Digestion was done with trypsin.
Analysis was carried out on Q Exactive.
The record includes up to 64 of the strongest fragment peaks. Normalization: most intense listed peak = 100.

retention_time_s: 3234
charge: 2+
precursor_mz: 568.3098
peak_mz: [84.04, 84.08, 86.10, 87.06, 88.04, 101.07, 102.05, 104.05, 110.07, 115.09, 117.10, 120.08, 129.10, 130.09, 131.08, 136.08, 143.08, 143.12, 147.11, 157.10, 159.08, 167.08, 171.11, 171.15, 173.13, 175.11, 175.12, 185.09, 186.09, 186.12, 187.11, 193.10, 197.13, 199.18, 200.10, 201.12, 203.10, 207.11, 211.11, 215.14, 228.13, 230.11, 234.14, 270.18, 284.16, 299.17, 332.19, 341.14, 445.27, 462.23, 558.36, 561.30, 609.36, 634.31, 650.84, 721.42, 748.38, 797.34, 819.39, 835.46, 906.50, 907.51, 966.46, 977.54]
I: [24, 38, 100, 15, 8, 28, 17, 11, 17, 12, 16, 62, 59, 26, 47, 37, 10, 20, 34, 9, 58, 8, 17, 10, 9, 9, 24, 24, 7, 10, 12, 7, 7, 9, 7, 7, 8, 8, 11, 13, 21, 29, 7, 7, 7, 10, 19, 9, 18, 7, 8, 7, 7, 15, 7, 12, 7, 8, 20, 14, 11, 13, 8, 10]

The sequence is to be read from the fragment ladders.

The precursor at m/z 568.3098 with charge 2+ has a neutral mass of 1134.605 Da.

The y ions, taken from the C-terminus, build up from water plus a proton (19.018):
y1 147.11: +128.09 = K
y3 332.19: +185.08 = a gap that may be A + N, or G + Q (this step gives no order)
y4 445.27: +113.08 = L/I
y5 558.36: +113.09 = L/I
y6 721.42: +163.06 = Y
y7 835.46: +114.04 = N
y8 906.50: +71.04 = A
y9 977.54: +71.04 = A
MH+ exceeds the last y ion by 158.07, corresponding to a gap that may be A + S, or G + T (this step gives no order)

The b series is read from the N-terminus and starts from a proton (1.007):
b2 159.08: +158.07 = a gap that may be A + S, or G + T (this step gives no order)
b3 230.11: +71.03 = A

Result: [gap 158.07]AANYLL[gap 185.08]K, incomplete where a mass is shown. Read L as L or I.

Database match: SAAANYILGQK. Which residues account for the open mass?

SA weighs 158.069, for the gap of 158.07.
GQ weighs 185.080, for the gap of 185.08.
Whole peptide: calculated 1134.603 Da, measured 1134.605.

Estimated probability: 0.99
Ions assigned: y_1 (147.11); y_3 (332.19); y_4 (445.27); y_5 (558.36); y_6 (721.42); y_7 (835.46); y_8 (906.50); y_9 (977.54); b_2 (159.08); b_3 (230.11); y_1-H2O (129.10); y_1-NH3 (130.09); a_2 (131.08); internal LGQ (299.17); internal ANYI (462.23); immonium Q-NH3 (84.04); immonium K-NH3 (84.08); immonium L/I (86.10); immonium N (87.06); immonium Q (101.07); immonium Y (136.08)